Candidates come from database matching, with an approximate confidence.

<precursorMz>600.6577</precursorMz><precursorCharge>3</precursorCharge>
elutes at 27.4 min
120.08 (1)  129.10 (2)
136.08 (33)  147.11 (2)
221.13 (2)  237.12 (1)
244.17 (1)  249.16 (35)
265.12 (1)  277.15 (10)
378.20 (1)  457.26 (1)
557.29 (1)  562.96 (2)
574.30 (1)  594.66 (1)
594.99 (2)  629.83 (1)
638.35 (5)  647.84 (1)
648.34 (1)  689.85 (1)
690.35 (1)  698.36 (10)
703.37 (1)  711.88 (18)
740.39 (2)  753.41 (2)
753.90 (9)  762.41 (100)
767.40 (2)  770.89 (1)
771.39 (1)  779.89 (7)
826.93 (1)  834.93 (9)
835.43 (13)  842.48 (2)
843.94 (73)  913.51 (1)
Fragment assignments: 120.08 -> immonium F; 129.10 -> y1-H2O; 136.08 -> immonium Y; 147.11 -> y1; 237.12 -> internal YT-CO; 249.16 -> a2; 265.12 -> internal YT; 277.15 -> b2; 378.20 -> b3; 562.96 -> y13+++; 594.66 -> parent-H2O+++; 594.99 -> parent-H2O+++ 13C; 629.83 -> y10-NH3++; 638.35 -> y10++; 703.37 -> y11-NH3++; 711.88 -> y11++; 753.41 -> y12-H2O++; 753.90 -> y12-NH3++; 762.41 -> y12++; 834.93 -> y13-H2O++; 835.43 -> y13-NH3++; 843.94 -> y13++
Sequences that fit: {"IYTFNQSRYPRINK": 0.90}
PTMs: none
Chemical formula: C82H126N24O22
Calculated monoisotopic mass: 1798.9479 Da
Precursor mass error: +1.9 ppm
Bond coverage: 5 of 13
Measured neutral mass: 1798.951 Da

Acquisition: The sample was sourced from Homo sapiens. Proteins were digested with trypsin. Precursors were fragmented using HCD.